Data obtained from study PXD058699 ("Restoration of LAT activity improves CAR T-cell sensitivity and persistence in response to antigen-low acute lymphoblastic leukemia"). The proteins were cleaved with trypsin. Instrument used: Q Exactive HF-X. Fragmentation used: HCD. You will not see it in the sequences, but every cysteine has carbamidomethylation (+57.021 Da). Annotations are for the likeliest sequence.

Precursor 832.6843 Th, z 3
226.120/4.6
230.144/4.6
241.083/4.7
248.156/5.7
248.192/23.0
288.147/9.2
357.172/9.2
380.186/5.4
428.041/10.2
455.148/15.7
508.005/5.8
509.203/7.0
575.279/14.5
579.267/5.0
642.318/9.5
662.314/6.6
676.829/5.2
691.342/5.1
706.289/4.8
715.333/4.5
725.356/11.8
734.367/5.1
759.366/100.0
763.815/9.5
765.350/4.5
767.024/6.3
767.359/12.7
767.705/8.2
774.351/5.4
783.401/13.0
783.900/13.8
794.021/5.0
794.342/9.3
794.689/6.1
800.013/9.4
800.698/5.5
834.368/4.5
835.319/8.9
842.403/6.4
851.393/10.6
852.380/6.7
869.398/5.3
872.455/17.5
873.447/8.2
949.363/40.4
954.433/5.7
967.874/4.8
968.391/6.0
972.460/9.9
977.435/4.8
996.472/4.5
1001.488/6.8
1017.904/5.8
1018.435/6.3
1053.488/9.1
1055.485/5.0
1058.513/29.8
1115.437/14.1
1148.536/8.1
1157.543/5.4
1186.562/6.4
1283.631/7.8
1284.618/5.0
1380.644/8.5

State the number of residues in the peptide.
22 amino acid residues.

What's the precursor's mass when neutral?
2495.031 Da, calculated as (m/z − 1.00728) × 3.

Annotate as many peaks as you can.
575.279  y5
662.314  y6 +S
759.366  y7 +P
380.186  y7²⁺
872.455  y8 +L
1001.488  y9 +E
1058.513  y10 +G
1186.562  y11 +Q
1283.631  y12 +P
642.318  y12²⁺
774.351  y14²⁺ +PS(ph)
288.147  b2 +MR
455.148  b3 +S(ph)
835.319  b7
949.363  b8 +N
676.829  y13-H3PO4²⁺
725.356  y14-H3PO4²⁺
972.460  y19-H3PO4²⁺
357.172  b3-H3PO4
851.393  b8-H3PO4
1115.437  b10-H3PO4
763.815  b14-H3PO4²⁺
800.013  p-H3PO4³⁺
226.120  int(PQ)

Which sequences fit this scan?
MRS(ph)PPGENPS(ph)PQGELPSPESSR
Estimated confidence: 99%
Alternatives: none close

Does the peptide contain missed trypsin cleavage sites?
1, after R2.

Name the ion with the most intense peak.
m/z 759.366 represents y7, namely the last 7 residues (PSPESSR), charge 1+.

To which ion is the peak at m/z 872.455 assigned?
What appears at m/z 872.455 is y8, namely the last 8 residues (LPSPESSR), charge 1+.